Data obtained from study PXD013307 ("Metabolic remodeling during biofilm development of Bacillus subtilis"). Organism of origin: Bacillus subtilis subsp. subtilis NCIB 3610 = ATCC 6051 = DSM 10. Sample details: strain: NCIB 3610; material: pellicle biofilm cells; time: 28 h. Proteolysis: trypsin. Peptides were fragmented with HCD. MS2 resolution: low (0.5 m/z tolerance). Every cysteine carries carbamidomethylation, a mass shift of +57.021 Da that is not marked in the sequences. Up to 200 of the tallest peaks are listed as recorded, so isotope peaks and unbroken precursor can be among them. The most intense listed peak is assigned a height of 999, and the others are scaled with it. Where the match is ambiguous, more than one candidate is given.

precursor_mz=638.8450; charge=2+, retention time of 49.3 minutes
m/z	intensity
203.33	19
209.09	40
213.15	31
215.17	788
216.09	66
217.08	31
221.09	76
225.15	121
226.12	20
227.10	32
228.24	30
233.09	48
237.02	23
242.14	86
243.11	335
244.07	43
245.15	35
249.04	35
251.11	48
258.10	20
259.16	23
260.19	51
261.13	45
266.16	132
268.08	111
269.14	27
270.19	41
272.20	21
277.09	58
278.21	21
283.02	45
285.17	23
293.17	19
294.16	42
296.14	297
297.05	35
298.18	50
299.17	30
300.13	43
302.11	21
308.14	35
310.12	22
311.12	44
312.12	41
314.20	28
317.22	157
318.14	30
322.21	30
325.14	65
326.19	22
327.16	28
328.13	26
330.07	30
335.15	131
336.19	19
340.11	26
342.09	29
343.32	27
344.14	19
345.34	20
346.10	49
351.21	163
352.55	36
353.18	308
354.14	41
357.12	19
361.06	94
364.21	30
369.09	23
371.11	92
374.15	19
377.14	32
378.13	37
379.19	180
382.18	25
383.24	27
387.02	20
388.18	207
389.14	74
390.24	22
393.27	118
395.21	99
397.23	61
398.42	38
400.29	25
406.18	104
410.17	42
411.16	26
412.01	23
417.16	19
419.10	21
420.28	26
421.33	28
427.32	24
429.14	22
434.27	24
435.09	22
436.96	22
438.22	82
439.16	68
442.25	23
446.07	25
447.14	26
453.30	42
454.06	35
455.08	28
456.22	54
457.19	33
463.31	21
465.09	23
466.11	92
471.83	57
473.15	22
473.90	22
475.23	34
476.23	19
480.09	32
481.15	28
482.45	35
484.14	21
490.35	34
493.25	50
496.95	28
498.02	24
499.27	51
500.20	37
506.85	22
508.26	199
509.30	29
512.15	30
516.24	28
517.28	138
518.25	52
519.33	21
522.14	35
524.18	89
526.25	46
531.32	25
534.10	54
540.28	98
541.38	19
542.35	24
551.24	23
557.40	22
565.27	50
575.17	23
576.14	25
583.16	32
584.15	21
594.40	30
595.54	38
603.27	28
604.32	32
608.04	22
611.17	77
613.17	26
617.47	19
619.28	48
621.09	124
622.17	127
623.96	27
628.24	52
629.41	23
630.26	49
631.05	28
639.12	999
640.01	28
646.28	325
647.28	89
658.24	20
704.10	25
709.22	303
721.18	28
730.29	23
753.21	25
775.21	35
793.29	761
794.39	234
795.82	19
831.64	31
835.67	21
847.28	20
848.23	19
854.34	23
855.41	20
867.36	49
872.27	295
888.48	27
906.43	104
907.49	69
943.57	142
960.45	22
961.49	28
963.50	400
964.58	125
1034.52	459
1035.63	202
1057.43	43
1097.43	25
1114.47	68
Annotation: y2+ +LK = 260.19, y3+ +G = 317.22, y4+ +A = 388.18, y5+ +E = 517.28, y6+ +E = 646.28, y7+ +F = 793.29, y8+ +L = 906.43, y9+ +G = 963.50, y10+ +A = 1034.52, b2+ +EL = 243.11, b3+ +A = 314.20, b4+ +G = 371.11, b9+ = 960.45, y2-H2O+ = 242.14, y8-H2O+ = 888.48, b2-H2O+ = 225.15, b3-H2O+ = 296.14, b4-H2O+ = 353.18, a2+ = 215.17, a5+ = 456.22, b4-H2O+ isotope = 354.14, y4+ isotope = 389.14, y5+ isotope = 518.25, y6+ isotope = 647.28, y7+ isotope = 794.39, y8+ isotope = 907.49, y9+ isotope = 964.58, y10+ isotope = 1035.63
Peptide call: ELAGLFEEAGLK [high]
PTMs: none
Calculated monoisotopic mass: 1275.6711 Da
Precursor error: +3.4 ppm
Share of listed intensity explained: 40%
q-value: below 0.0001
Protein: Demethylmenaquinone methyltransferase (menG, P31113)
Species: Bacillus subtilis
Neutral mass: 1275.675 Da